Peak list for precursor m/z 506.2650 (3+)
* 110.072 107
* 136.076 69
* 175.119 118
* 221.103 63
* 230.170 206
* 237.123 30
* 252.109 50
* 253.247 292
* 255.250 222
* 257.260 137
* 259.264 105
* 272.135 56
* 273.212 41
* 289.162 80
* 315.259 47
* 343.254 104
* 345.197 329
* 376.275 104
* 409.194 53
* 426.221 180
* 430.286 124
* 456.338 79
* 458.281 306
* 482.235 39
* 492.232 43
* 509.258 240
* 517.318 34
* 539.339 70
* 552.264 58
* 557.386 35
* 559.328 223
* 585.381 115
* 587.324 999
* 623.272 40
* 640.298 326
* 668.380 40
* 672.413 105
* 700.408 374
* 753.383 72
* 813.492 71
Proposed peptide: (tmt)-DLELLM(ox)MHNR, 0.50 / (tmt)-DLELLMM(ox)HNR, 0.45
Positional isomers that this scan does not fully resolve.
Precursor neutral mass: 1515.773 Da
Marked peaks, taking the likeliest candidate:
110.072	Imm-H
175.119	y1
230.170	cleaved tag
252.109	int. HN
272.135	y2-NH3
289.162	y2
345.197	b1
409.194	y6++
426.221	y3
430.286	a2
458.281	b2
559.328	a3
587.324	b3
640.298	y5-CH4SO
672.413	a4
700.408	b4
753.383	y6-CH4SO
813.492	b5

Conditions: Sampled organism(s): Lathyrus oleraceus subsp. oleraceus. Experimental condition: material: seed protein isolate. Peptides were produced with trypsin as the protease. These spectra were measured on Q Exactive.